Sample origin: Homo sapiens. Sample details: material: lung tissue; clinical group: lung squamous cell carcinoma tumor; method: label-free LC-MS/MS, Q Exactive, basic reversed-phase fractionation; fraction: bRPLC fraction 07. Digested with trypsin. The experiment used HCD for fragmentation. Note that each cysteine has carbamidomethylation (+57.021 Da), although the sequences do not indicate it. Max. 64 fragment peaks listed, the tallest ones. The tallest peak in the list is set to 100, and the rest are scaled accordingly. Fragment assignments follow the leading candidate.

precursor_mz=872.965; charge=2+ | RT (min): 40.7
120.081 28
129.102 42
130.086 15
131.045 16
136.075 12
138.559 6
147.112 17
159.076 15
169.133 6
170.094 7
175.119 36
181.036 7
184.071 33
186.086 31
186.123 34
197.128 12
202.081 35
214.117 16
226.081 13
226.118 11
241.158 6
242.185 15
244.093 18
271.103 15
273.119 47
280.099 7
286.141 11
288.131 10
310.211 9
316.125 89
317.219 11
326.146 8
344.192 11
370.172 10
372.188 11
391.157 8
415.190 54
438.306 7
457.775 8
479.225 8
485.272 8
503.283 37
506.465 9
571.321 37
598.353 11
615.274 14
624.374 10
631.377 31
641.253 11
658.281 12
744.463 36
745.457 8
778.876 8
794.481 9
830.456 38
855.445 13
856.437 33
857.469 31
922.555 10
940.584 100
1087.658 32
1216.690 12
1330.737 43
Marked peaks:
120.08 → imm(F)
129.10 → y1-H2O+
130.09 → y1-NH3+
131.05 → b1+
147.11 → y1+
169.13 → internal PV-CO
184.07 → b2-H2O+
186.09 → internal AN
186.12 → internal NV-CO
197.13 → internal PV
202.08 → b2+
214.12 → internal NV
226.08 → internal NE-H2O
242.19 → y2-H2O+
244.09 → internal NE
286.14 → internal DGI
288.13 → a3+
310.21 → internal PVL
316.13 → b3+
317.22 → y3+
372.19 → internal KADG
415.19 → b4+
438.31 → internal PVLK
485.27 → y5-H2O+
503.28 → y5+
624.37 → internal PVLKAD
631.38 → y6+
641.25 → b6-NH3+
658.28 → b6+
744.46 → y7+
940.58 → y9+
1087.66 → y10+
1216.69 → y11+
1330.74 → y12+
Peptide candidates:
  (carb)-SANVNEFPVLKADGIK [high, 99%]
Modified residues: carbamylation on the N-terminus; Calculated monoisotopic mass: 1743.9155 Da; Explained intensity: 66%; Observed mass: 1743.915 Da